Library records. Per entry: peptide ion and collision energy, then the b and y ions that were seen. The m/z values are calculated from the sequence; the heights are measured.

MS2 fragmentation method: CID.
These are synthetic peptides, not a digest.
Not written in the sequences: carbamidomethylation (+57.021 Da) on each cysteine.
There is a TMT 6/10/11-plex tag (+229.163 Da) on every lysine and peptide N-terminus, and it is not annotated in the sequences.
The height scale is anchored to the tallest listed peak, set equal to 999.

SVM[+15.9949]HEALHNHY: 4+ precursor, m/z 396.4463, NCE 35
182.0812	363 (y1);
285.6246	91 (y4++);
319.1401	182 (y2);
340.8264	272 (y8+++);
350.6861	272 (b4++);
377.6852	272 (y6++);
384.2007	182 (b8+++);
389.8382	182 (y9+++);
415.2074	363 (b5++);
416.2707	636 (b2);
422.2150	91 (b9+++);
433.1830	363 (y3);
442.2065	182 (y7++);
450.7260	545 (b6++);
467.9013	999 (b10+++);
507.2680	182 (b7++);
510.7359	545 (y8++);
563.3060	91 (b3);
570.2419	91 (y4);
575.7975	91 (b8++);
632.8189	182 (b9++);
633.7878	182 (y10++)

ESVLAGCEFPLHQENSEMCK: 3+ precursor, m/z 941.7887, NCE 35
359.2128	166 (b1);
376.2757	500 (y1);
446.2448	166 (b2);
536.3064	250 (y2);
545.3132	250 (b3);
658.3973	416 (b4);
667.3469	500 (y3);
696.3159	666 (y9++);
729.4344	500 (b5);
752.8579	166 (y10++);
785.4003	583 (b12++);
786.4559	416 (b6);
796.3895	500 (y4);
801.3843	916 (y11++);
849.4296	666 (b13++);
874.9185	833 (y12++);
883.4215	583 (y5);
913.9509	999 (b14++);
970.9724	83 (b15++);
997.4644	416 (y6);
1014.4883	250 (b16++);
1019.4551	83 (y14++);
1047.9658	250 (y15++);
1075.5292	749 (b8);
1079.0096	250 (b17++);
1083.4844	250 (y16++);
1126.5070	666 (y7);
1140.0265	166 (y17++);
1144.5299	166 (b18++);
1189.5607	83 (y18++);
1222.5975	999 (b9);
1224.5452	250 (b19++);
1233.0767	250 (y19++);
1254.5656	583 (y8);
1391.6245	250 (y9);
1432.7344	500 (b11);
1504.7086	83 (y10);
1601.7614	83 (y11)

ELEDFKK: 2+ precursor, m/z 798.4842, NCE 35
359.2128	155 (b1);
376.2757	377 (y1);
472.2969	178 (b2);
498.3181	133 (y4++);
562.8394	67 (y5++);
601.3395	178 (b3);
610.8500	178 (b6++);
619.3815	533 (y6++);
716.3664	999 (b4);
733.5336	444 (y2);
863.4348	89 (b5);
880.6021	755 (y3);
995.6290	178 (y4);
1124.6716	111 (y5);
1220.6927	200 (b6);
1237.7556	178 (y6)

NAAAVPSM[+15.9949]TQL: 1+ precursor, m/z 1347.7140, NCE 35
415.2502	60 (b2);
486.2874	160 (b3);
557.3245	380 (b4);
656.3929	999 (b5);
692.3284	180 (y6);
791.3968	40 (y7);
840.4777	30 (b7);
862.4339	10 (y8);
933.4710	10 (y9);
987.5131	30 (b8);
1004.5081	10 (y10);
1088.5608	40 (b9);
1216.6194	90 (b10)